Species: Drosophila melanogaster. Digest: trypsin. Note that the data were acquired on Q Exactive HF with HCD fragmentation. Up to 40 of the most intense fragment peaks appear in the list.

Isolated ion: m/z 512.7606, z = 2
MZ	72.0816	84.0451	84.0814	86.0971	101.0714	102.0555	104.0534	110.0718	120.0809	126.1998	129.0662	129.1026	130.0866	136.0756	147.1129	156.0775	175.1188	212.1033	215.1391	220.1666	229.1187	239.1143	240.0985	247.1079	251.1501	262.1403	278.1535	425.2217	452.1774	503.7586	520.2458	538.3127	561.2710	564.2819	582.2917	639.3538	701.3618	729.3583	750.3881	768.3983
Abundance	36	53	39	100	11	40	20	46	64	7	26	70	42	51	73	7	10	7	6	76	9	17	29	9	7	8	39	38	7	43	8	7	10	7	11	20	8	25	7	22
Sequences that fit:
1) QQETLFMK 0.99
Formula: C45H73N11O14S
Error: +0.7 ppm
Matched intensity: 69%
Bonds covered: 5 of 7
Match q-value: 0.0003
Precursor neutral mass: 1023.507 Da
Interpreted peaks: y1 = 147.1129; y2 = 278.1535; y3 = 425.2217; y5 = 639.3538; y6 = 768.3983; y1-H2O = 129.1026; y1-NH3 = 130.0866; y6-H2O = 750.3881; b2-H2O = 239.1143; b2-NH3 = 240.0985; b5-H2O = 582.2917; b6-H2O = 729.3583; a1 = 101.0714; parent-H2O++ = 503.7586; int. TL = 215.1391; immonium E-H2O = 84.0451; immonium K-NH3 = 84.0814; immonium L/I = 86.0971; immonium E = 102.0555; immonium M = 104.0534; immonium F = 120.0809